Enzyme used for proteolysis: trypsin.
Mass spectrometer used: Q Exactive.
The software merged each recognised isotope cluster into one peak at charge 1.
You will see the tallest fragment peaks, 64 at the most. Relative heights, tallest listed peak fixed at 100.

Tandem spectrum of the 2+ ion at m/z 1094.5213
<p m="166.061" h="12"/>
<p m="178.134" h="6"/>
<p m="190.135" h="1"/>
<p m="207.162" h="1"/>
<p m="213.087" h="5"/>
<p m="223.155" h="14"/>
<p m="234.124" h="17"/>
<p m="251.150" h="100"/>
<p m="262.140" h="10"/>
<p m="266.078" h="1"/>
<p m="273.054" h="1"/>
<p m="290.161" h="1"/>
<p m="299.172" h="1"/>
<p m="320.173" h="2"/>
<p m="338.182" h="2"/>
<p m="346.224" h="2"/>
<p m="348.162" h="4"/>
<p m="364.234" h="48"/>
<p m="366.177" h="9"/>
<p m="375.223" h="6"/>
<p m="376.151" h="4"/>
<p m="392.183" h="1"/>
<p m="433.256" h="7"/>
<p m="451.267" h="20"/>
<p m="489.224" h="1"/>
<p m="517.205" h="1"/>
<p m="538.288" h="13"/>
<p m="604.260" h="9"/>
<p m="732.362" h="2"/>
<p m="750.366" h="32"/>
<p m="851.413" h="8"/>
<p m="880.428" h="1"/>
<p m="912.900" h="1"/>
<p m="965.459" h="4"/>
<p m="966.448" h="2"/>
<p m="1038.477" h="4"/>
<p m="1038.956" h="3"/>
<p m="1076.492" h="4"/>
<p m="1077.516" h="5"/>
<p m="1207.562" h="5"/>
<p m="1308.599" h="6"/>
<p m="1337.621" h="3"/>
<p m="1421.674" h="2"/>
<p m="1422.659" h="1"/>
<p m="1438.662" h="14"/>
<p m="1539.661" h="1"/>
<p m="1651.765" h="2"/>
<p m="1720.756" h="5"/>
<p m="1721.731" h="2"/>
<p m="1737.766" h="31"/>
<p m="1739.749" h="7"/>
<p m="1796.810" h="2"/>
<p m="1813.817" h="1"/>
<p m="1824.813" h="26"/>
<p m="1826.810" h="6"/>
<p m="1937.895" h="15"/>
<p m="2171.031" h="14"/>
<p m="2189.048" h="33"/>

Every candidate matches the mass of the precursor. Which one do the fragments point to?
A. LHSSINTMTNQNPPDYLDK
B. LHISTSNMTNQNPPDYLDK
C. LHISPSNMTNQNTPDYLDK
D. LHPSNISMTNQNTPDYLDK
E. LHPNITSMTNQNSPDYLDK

The peptide is LHISPSNMTNQNTPDYLDK (C).

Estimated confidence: 99%
Peak labels:
y(2): 262.140
y(3): 375.223
y(4): 538.288
y(6): 750.366
y(7): 851.413
y(8): 965.459
y(10): 1207.562
y(11): 1308.599
y(15): 1737.766
y(16): 1824.813
y(16)^2: 912.900
y(17): 1937.895
b(2): 251.150
b(3): 364.234
b(4): 451.267
b(8): 880.428
b(12): 1337.621
b(13): 1438.662
b(16): 1813.817
y(9)-17: 1076.492
y(15)-17: 1720.756
b(3)-18: 346.224
b(4)-18: 433.256
b(7)-17: 732.362
b(10)-18: 1077.516
b(16)-17: 1796.810
a(2): 223.155
internal PD: 213.087
internal HIS-18: 320.173
internal HIS: 338.182
internal PDY: 376.151
internal DYL: 392.183
internal PDYLD: 604.260